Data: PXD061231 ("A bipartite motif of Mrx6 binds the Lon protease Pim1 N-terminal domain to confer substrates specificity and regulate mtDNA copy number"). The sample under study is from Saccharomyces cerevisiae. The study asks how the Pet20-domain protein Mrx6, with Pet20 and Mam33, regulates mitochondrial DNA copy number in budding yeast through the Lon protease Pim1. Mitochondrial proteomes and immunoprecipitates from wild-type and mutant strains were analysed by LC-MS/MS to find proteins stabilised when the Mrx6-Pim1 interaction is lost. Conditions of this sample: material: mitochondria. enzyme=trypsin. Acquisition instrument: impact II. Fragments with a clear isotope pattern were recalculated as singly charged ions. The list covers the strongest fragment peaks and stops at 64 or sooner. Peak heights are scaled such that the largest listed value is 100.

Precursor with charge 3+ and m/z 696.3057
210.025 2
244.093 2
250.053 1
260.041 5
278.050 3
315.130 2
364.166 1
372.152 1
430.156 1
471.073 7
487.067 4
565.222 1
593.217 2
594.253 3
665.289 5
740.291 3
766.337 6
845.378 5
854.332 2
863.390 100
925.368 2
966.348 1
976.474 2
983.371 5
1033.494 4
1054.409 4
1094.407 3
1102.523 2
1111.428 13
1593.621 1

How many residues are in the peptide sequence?
A total of 19 residues.

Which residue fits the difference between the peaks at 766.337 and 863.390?
The two peaks differ by 97.053; this matches proline (P), residue mass 97.053.

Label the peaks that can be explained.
{"244.093": "int. QD", "315.130": "b3+", "364.166": "y3+", "372.152": "int. NEAG", "430.156": "b4+", "565.222": "a5+", "593.217": "b5+", "594.253": "y5+", "665.289": "y6+", "740.291": "b6+", "766.337": "y7+", "845.378": "y8-H2O+", "854.332": "b7+", "863.390": "y8+", "966.348": "b8-NH3+", "976.474": "y9+", "983.371": "b8+", "1033.494": "y10+", "1054.409": "b9+", "1094.407": "b10-NH3+", "1111.428": "b10+"}

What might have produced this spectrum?
GEQDYFNEAGIPTATEGC[Carbamidomethyl]K (prob. 99%)

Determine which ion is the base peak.
The peak at m/z 863.390 is the ion y8+, which here means the last 8 residues (PTATEGCK), charge 1+.

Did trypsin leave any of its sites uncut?
Count: 0.

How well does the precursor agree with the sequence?
Calculated m/z 696.3056 implies an error of +0.2 ppm.

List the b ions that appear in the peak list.
b3, b4, b5, b6, b7, b8, b9 and b10.